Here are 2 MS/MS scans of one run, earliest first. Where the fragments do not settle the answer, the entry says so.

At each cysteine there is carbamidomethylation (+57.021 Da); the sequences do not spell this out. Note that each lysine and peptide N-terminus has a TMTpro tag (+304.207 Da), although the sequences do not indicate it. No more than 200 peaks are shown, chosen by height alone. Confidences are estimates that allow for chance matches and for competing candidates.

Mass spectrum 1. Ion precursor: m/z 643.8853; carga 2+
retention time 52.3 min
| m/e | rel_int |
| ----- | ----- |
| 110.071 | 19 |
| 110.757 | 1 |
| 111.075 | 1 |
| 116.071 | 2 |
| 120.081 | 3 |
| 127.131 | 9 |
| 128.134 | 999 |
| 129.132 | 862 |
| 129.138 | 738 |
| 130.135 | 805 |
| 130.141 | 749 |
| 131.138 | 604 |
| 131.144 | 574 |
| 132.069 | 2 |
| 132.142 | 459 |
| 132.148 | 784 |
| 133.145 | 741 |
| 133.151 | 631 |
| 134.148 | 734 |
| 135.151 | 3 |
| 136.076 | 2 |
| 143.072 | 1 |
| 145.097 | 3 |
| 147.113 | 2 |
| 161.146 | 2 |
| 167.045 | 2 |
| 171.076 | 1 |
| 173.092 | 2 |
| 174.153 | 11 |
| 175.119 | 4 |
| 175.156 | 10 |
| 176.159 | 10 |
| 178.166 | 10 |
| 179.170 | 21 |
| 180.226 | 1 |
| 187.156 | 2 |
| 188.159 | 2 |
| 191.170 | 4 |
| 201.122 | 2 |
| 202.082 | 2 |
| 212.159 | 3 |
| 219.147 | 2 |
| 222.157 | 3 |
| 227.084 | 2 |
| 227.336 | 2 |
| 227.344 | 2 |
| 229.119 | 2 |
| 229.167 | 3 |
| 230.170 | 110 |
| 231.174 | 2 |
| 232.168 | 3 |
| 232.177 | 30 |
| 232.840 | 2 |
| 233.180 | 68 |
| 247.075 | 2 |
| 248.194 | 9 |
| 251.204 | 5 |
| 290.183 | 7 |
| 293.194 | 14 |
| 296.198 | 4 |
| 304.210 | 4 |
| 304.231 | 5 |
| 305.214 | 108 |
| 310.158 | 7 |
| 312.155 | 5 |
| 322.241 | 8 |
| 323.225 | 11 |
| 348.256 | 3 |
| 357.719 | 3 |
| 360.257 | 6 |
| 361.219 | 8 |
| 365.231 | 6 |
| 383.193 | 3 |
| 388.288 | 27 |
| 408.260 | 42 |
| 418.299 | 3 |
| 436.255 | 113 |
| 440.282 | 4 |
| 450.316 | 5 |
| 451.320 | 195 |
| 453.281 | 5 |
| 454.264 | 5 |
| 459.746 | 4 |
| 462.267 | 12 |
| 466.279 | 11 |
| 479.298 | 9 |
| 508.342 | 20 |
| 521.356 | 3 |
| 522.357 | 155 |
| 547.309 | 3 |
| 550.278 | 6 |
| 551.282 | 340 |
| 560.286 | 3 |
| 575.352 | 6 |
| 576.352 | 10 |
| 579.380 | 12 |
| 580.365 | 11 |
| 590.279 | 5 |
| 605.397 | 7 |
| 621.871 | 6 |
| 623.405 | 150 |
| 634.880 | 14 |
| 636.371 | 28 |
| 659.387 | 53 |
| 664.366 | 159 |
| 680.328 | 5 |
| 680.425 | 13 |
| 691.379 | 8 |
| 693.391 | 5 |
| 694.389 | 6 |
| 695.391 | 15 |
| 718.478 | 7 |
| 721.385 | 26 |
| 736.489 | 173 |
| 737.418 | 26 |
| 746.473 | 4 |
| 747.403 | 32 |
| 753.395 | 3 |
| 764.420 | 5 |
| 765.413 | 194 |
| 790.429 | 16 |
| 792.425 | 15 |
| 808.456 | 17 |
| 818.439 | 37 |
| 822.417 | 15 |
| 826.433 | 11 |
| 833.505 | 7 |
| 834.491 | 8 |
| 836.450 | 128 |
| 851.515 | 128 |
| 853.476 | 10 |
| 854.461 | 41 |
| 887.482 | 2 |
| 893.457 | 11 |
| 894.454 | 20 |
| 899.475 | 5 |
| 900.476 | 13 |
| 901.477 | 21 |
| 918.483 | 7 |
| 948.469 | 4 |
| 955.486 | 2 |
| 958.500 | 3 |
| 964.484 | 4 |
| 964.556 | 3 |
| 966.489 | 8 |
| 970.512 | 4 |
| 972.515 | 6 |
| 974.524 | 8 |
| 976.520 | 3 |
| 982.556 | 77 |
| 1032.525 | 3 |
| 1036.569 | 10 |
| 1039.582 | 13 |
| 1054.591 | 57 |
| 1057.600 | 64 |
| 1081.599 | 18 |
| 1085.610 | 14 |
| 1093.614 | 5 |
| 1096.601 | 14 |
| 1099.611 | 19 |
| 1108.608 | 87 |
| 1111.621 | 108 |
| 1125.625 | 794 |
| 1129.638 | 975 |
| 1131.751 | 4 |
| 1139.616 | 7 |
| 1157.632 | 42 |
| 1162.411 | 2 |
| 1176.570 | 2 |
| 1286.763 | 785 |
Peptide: no reliable match

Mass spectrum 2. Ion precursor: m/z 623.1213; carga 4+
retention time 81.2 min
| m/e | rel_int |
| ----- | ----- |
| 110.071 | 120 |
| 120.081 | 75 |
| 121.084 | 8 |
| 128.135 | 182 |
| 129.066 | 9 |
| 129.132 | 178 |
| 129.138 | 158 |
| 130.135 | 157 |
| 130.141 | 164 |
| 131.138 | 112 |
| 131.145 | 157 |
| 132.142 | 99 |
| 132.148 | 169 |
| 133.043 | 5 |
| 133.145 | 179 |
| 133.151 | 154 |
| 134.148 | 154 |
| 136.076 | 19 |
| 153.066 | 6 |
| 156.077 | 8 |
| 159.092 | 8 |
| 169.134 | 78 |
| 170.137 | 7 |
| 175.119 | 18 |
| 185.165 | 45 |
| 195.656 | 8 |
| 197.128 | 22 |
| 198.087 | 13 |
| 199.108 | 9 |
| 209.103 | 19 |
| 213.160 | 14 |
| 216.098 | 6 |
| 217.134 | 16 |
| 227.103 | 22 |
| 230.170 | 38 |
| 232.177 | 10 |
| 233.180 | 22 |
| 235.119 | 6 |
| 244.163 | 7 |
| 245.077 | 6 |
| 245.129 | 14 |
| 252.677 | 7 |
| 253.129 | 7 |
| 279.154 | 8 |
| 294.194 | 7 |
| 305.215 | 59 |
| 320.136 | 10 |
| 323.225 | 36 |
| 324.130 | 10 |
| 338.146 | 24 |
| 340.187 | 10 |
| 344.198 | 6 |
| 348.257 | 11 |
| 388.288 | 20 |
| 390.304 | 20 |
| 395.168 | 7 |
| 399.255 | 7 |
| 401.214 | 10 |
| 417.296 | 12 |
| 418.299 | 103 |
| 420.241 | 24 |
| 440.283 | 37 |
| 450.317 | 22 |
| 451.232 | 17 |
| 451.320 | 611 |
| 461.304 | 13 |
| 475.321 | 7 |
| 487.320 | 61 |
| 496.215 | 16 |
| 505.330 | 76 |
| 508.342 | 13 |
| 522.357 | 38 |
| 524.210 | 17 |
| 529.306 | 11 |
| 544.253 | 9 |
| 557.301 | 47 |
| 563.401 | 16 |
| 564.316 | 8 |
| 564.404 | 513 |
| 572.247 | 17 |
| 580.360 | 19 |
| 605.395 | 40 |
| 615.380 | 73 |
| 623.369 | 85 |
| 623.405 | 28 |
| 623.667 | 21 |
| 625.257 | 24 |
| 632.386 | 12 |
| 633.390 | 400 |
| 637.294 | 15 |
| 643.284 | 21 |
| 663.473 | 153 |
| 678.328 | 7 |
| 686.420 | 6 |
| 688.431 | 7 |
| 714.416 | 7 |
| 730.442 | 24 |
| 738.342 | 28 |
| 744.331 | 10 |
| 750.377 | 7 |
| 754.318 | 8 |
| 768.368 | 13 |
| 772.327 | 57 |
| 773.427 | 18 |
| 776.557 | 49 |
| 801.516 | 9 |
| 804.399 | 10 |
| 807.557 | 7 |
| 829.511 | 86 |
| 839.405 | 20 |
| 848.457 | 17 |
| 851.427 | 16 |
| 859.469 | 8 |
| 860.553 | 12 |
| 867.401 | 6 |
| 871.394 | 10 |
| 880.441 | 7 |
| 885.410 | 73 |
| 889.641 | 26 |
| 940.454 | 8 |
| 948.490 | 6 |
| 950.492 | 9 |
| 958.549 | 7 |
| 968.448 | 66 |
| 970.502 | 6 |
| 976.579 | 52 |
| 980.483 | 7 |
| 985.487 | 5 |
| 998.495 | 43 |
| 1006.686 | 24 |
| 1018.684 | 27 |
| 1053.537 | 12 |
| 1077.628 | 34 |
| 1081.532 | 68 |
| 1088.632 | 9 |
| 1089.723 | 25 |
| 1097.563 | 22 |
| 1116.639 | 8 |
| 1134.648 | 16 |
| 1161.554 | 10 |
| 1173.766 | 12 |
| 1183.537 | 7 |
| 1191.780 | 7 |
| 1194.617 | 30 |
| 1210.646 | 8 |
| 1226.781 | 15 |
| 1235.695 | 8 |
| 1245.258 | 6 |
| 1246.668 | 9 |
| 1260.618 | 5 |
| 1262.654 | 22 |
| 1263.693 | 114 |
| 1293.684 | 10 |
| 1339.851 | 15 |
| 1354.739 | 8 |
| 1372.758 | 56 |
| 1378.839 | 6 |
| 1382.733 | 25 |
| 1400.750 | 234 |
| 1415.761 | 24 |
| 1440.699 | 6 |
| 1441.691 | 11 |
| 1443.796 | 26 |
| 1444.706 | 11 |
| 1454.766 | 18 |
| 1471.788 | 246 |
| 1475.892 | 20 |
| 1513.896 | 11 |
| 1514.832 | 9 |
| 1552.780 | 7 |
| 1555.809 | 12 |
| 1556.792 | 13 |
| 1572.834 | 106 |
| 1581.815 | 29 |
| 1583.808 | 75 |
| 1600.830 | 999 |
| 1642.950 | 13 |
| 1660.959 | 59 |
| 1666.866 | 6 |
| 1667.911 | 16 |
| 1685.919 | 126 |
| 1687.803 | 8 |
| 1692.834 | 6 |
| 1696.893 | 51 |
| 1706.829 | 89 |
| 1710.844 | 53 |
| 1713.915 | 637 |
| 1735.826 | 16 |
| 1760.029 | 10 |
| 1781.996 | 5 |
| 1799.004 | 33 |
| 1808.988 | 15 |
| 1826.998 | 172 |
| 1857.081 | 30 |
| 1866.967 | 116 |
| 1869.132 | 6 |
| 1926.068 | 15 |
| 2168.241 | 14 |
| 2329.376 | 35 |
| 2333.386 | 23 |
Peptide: LSQDWLM[Oxidation]VKEAIK (prob. 0.60) or none of these (prob. 0.40)
Peak labels:
451.320 → y(1)
564.404 → y(2)
633.390 → b(3)
128.135 → tag reporter
133.145 → tag reporter
129.132 → tag reporter
132.148 → tag reporter
130.141 → tag reporter
129.138 → tag reporter
131.145 → tag reporter
130.135 → tag reporter
133.151 → tag reporter
134.148 → tag reporter
131.138 → tag reporter
418.299 → b(1)
132.142 → tag reporter
505.330 → b(2)
615.380 → b(3)-H2O
487.320 → b(2)-H2O
305.215 → intact tag
605.395 → a(3)
1194.617 → b(7)
1857.081 → y(10)
390.304 → a(1)
1926.068 → b(11)
1293.684 → b(8)
159.092 → imm. W

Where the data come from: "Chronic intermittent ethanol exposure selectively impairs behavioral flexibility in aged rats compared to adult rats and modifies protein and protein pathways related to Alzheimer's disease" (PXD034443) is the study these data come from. The biological material was derived from Rattus norvegicus. Experimental condition: material: hippocampus; time: aged (70 weeks old at start); tmt mix: ethanol gavage and water gavage rats; fraction: 9. enzyme=trypsin. The experiment used Q Exactive HF as its mass spectrometer.